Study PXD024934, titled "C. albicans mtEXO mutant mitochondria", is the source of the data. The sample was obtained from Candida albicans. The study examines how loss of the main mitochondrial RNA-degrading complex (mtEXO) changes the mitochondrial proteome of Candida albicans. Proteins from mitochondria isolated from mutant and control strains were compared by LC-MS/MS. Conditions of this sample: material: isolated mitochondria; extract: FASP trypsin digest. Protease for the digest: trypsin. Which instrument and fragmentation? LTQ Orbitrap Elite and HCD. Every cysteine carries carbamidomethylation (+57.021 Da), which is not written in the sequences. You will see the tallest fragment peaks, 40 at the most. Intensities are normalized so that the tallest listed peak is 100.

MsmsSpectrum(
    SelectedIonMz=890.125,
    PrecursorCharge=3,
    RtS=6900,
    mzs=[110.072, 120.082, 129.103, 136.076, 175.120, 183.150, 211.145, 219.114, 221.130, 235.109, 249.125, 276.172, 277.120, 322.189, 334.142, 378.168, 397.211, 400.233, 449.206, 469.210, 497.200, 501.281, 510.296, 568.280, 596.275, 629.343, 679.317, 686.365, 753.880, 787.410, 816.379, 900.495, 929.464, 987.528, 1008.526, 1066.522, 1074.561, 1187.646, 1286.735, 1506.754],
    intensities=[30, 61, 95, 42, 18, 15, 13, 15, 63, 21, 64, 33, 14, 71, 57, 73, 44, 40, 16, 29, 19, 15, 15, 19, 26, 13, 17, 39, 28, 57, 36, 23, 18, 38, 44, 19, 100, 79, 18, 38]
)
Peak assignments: b3 at 378.168, y2 at 322.189, b2 at 249.125, a2 at 221.130, immonium F at 120.082, y17 2+ at 1008.526, internal-PLGE at 397.211, y12 at 1506.754, y6 at 816.379, internal-FK at 276.172, immonium H at 110.072, y12 2+ at 753.880, y8 at 1066.522, y1 at 175.120, y7 at 929.464, y5 at 679.317, internal-PLGEI at 510.296, internal-PL-CO at 183.150, y3 2+ at 219.114, internal-FE at 277.120, internal-PL at 211.145
Likeliest peptide: TFEFKPLGEIPETLHIHNQDFR
Estimated confidence: 99%
Modified residues: none; Elemental formula: C123H182N32O35; Calculated mass: 2667.3445 Da; Cleavages seen: 11 of 21; Source protein: Uncharacterized protein (CAALFM_C109520CA, Q5APE9); Protein's organism: Candida albicans; Observed mass: 2667.353 Da; Stretches of unproven order: T1-F2, F4-K5, P6-I10, P11-L14, N18-Q19